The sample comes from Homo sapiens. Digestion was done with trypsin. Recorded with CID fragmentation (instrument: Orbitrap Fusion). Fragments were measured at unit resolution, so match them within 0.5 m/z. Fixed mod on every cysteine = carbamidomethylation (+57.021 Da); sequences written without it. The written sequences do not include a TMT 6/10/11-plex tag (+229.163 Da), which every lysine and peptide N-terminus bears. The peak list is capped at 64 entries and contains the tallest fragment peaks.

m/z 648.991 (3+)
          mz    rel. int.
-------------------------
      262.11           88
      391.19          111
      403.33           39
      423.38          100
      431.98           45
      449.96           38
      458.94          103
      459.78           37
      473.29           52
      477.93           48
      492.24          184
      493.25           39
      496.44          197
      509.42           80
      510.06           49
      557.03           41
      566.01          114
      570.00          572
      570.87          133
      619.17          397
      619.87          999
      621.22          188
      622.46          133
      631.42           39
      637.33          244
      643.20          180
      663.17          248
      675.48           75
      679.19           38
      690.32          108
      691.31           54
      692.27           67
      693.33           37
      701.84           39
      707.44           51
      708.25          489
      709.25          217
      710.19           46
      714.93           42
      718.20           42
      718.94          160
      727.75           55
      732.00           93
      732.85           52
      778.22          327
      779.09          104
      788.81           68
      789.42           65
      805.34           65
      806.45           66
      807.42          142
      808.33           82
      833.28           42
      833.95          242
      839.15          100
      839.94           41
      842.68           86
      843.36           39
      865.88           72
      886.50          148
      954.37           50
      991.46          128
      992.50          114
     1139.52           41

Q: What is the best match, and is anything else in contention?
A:
- FSPMLGEFVSETESR 0.99

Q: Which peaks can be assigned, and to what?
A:
262.11 y2
391.19 y3
477.93 y8++
492.24 y4
493.25 y4 iso1
496.44 b7++
570.00 b8++
619.17 b9++
621.22 y5
643.20 prec-H2O+++
663.17 b10++
690.32 y6-H2O
692.27 b4
693.33 b4 iso1
708.25 y6
709.25 y6 iso1
778.22 b12++
805.34 b5
807.42 y7
808.33 y7 iso1
842.68 b13++
954.37 y8
991.46 b7

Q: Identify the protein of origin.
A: Fibrinogen alpha chain (FGA, P02671), residues 533 to 547.

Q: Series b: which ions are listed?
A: b4, b5, b7, b8, b9, b10, b12 and b13.